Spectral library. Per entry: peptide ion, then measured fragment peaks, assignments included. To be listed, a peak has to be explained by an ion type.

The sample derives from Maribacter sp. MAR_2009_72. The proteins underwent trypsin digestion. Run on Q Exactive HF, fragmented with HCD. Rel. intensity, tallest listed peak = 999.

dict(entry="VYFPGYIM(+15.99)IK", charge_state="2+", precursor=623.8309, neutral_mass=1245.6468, peakList=[(86.097,554,"Imm-L/I"),(120.081,692,"Imm-F"),(129.102,192,"y1-H2O"),(130.086,70,"y1-NH3"),(136.076,720,"Imm-Y"),(147.113,119,"y1"),(235.144,999,"a2"),(263.139,779,"b2"),(318.144,69,"int(PGY)"),(407.231,103,"y3"),(419.230,657,"y7 2+"),(492.766,79,"y8 2+"),(578.262,90,"int(PGYIM(+15.99))"),(676.405,88,"y6-CH4SO"),(691.352,72,"int(PGYIM(+15.99)I)"),(740.400,235,"y6"),(773.455,395,"y7-CH4SO"),(837.453,550,"y7"),(920.520,105,"y8-CH4SO"),(984.519,114,"y8")])
P(correct): 0.99

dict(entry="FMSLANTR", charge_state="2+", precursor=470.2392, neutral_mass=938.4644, peakList=[(86.097,247,"Imm-L/I"),(104.053,90,"Imm-M"),(120.081,700,"Imm-F"),(175.119,82,"y1"),(251.121,703,"a2"),(279.116,142,"b2"),(373.180,33,"y3-NH3"),(387.696,35,"y7-H2O 2+"),(390.208,69,"y3"),(461.246,266,"y4"),(574.331,137,"y5"),(643.353,39,"y6-H2O"),(661.361,999,"y6"),(792.401,75,"y7")])
P(correct): 0.99

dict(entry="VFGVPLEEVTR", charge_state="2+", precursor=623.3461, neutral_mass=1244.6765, peakList=[(86.097,296,"Imm-L/I"),(120.081,370,"Imm-F"),(175.119,69,"y1"),(183.149,31,"int(PL-CO)"),(205.097,40,"int(FG)"),(211.144,24,"int(PL)"),(219.150,262,"a2"),(247.144,272,"b2"),(276.170,43,"y2"),(304.165,532,"b3"),(375.239,198,"y3"),(403.233,30,"b4"),(422.232,98,"y7 2+"),(504.278,41,"y4"),(633.317,45,"y5"),(746.410,39,"y6"),(826.437,24,"y7-NH3"),(843.457,999,"y7"),(999.545,190,"y9")])
P(correct): 0.99